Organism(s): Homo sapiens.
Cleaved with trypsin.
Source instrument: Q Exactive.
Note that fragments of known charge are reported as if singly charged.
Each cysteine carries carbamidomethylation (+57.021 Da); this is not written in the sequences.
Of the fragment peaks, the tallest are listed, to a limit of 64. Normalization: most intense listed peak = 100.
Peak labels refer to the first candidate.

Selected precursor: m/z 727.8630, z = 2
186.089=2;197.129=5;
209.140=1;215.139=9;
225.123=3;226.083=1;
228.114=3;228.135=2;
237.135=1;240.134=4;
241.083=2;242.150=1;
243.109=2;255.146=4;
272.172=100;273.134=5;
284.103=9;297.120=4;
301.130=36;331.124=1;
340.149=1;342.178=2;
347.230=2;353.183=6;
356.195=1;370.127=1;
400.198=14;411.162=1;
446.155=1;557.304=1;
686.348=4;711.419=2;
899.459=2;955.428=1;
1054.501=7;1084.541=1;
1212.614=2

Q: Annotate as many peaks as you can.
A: 272.17: y2, 215.14: a2, 353.18: b3-H2O, 255.15: y2-NH3, 686.35: y6, 225.12: b2-H2O, 186.09: internal QG, 243.11: internal QN, 899.46: y8, 342.18: internal QNV, 242.15: internal LQ, 557.30: y5, 1084.54: y10

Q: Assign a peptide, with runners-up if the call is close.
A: ELQGQNVEAVDPR (confidence 0.99)

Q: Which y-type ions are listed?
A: y2, y5, y6, y8 and y10.

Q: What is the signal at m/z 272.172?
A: The ion at m/z 272.172 is y2, corresponding to the last 2 residues (PR), charge 1+.

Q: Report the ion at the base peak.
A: Assignment for m/z 272.172: y2, i.e. the last 2 residues (PR), charge 1+.